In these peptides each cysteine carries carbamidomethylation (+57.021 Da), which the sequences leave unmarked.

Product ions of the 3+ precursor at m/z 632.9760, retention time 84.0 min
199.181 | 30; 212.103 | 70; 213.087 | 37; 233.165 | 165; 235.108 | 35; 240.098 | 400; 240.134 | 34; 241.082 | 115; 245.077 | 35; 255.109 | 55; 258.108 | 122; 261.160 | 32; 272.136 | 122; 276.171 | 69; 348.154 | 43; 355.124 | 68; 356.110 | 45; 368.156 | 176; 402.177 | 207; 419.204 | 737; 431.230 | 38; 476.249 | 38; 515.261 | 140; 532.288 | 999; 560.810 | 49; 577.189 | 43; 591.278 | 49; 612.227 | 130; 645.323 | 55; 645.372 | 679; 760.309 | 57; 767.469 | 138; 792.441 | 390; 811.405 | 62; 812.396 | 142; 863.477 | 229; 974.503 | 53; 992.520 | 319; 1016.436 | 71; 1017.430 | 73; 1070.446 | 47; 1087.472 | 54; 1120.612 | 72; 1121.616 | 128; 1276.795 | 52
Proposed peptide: EQQEDFKEAFLLFD[Dehydrated]R (85%) or other (15%)
PTMs: dehydration on D14; Molecular formula: C87H125N21O27; Calculated monoisotopic mass: 1895.9054 Da; Precursor error: +0.4 ppm; Matched intensity: 83%; Backbone bonds with an ion: 9 of 14; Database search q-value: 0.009; Neutral mass: 1895.906 Da
Fragment annotation: 272.14 = y2; 419.20 = y3; 532.29 = y4; 645.37 = y5; 792.44 = y6; 863.48 = y7; 992.52 = y8; 1120.61 = y9; 560.81 = y9 2+; 258.11 = b2; 255.11 = y2-NH3; 402.18 = y3-NH3; 515.26 = y4-NH3; 974.50 = y8-H2O; 811.41 = y13-H2O 2+; 240.10 = b2-H2O; 241.08 = b2-NH3; 368.16 = b3-H2O; 612.23 = b5-H2O; 1016.44 = b8-H2O; 1087.47 = b9-H2O; 233.17 = int. FL-CO; 245.08 = int. ED; 261.16 = int. FL; 276.17 = int. FK; 348.15 = int. EAF; 476.25 = int. FKEA

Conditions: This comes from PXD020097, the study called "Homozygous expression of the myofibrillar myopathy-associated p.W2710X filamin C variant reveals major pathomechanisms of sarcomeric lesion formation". The specimen is from Mus musculus. Experimental condition: material: soleus muscle fiber sarcoplasm, laser-microdissected; extract: tryptic digest. Enzymatic digestion was performed using trypsin. Acquisition was done on Q Exactive.